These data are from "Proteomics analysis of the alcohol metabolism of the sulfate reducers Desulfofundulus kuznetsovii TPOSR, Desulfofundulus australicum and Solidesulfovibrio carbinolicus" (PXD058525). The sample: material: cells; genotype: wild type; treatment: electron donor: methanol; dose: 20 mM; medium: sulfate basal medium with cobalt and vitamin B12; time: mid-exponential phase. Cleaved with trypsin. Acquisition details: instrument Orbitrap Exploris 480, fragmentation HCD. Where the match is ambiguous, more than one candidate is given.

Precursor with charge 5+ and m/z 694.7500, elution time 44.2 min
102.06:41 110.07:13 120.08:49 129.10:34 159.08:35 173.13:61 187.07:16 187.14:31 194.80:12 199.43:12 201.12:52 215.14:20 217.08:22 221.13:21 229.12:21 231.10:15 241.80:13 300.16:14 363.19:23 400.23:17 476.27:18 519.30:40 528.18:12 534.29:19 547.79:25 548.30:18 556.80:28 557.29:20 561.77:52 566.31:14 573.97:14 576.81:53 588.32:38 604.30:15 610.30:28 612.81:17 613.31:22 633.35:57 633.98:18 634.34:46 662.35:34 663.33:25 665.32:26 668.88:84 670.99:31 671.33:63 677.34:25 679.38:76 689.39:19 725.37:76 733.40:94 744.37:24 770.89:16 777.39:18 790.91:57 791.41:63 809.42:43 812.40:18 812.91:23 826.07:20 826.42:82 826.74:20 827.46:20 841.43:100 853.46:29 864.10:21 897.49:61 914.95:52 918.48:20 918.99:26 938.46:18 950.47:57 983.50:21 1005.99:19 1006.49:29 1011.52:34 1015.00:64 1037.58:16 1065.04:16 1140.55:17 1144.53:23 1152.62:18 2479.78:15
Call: TIVHDLFANTETVEAM[+15.9949]TDEALDALKHGEVQR
Match confidence: very strong
Chemical formula: C148H237N41O53S | Calculated monoisotopic mass: 3468.6831 Da | Mass error: +8.8 ppm | Matched intensity: 66% | Bond coverage: 18 of 30 | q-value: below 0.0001 | Neutral mass: 3468.714 Da
Interpreted peaks:
mz,ion
102.06,immonium E
110.07,immonium H
120.08,immonium F
159.08,int(DA-CO)
173.13,int(TV-CO)
187.07,int(DA)
187.14,a(2)+
201.12,int(TV)
215.14,b(2)+
217.08,int(TD)
229.12,int(DL)
231.10,int(TE)
300.16,int(VEA)
363.19,y(6)++
519.30,y(9)++
547.79,b(10)-H2O++
556.80,b(10)++
576.81,y(10)++
588.32,y(5)+
610.30,y(16)+++
612.81,b(11)-NH3++
613.31,b(11)-NH3++ isotope
633.35,y(11)++
633.98,y(17)+++
663.33,b(12)-NH3++
668.88,y(12)++
679.38,b(6)+
725.37,y(6)+
733.40,y(13)++
777.39,b(14)-NH3++
790.91,y(14)++
791.41,y(14)++ isotope
812.40,b(15)-H2O++
812.91,b(15)-NH3++
841.43,y(15)++
853.46,y(7)+
897.49,b(8)+
914.95,y(16)++
918.48,y(17)-CH4SO++
950.47,y(17)++
1005.99,y(18)-H2O++
1006.49,y(18)-NH3++
1011.52,b(9)+
1015.00,y(18)++
1037.58,y(9)+
1152.62,y(10)+
Probable co-eluting peptide: DEDGYFWIMGR [z=2] - y(4)+ 476.27, y(5)+ 662.35, y(6)+ 809.42, y(9)+ 1144.53